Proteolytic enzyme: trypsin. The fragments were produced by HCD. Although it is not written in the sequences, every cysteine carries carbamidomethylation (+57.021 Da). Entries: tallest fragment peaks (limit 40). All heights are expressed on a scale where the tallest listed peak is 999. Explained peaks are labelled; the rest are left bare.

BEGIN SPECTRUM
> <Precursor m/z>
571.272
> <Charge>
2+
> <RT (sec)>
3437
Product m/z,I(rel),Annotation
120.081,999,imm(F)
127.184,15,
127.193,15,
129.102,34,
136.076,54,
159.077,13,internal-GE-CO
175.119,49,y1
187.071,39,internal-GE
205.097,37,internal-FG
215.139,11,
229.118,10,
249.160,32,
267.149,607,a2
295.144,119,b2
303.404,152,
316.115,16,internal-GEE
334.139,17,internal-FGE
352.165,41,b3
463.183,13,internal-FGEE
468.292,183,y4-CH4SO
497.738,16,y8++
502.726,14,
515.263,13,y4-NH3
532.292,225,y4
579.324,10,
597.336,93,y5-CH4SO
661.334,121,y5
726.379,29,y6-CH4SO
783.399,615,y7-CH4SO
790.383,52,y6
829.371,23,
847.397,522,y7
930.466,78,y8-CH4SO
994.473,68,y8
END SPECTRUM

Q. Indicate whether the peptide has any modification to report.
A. Yes. Modification entry: oxidation on M8.

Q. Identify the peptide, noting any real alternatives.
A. FFGEEPLM[Oxidation]R
How sure: secure

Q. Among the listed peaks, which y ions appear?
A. y1, y4, y5, y6, y7 and y8.